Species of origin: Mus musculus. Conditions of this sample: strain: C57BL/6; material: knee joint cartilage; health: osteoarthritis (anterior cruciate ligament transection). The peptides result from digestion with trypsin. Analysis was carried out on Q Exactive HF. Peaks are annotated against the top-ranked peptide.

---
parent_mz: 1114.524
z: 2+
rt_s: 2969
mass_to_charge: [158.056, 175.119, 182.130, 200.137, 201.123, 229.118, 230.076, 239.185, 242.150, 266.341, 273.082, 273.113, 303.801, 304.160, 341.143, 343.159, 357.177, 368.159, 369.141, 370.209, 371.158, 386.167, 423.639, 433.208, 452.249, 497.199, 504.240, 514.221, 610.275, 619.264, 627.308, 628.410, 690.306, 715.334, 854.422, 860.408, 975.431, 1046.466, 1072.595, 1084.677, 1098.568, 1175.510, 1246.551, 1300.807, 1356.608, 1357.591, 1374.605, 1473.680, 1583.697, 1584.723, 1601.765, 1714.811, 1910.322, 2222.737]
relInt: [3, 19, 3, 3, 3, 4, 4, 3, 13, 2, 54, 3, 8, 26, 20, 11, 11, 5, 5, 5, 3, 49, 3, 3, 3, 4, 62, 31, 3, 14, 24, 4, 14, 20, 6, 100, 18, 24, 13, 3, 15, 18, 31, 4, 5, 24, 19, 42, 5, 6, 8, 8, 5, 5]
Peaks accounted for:
- 175.119: y1 +R
- 304.160: y2 +E
- 433.208: y3 +E
- 504.240: y4 +A
- 619.264: y5 +D
- 690.306: y6 +A
- 860.408: y8 +GL
- 975.431: y9 +D
- 1046.466: y10 +A
- 1175.510: y11 +E
- 1246.551: y12 +A
- 1374.605: y13 +Q
- 1473.680: y14 +V
- 1601.765: y15 +Q
- 1714.811: y16 +L
- 158.056: b1 +(+43.01)-N
- 273.082: b2 +D
- 386.167: b3 +L
- 514.221: b4 +Q
- 627.308: b5 +L
- 854.422: b7 +QV
- 1356.608: y13-H2O
- 1357.591: y13-NH3
- 1584.723: y15-NH3
- 368.159: b3-H2O
- 369.141: b3-NH3
- 497.199: b4-NH3
- 610.275: b5-NH3
- 201.123: DL-CO internal
- 229.118: DL internal
- 242.150: LQ internal
- 357.177: DLQ internal
- 370.209: QLQ internal
Top hit: (+43.01)-NDLQLQVQAEADGLADAEER (confidence 80%)
Measured neutral mass: 2227.033 Da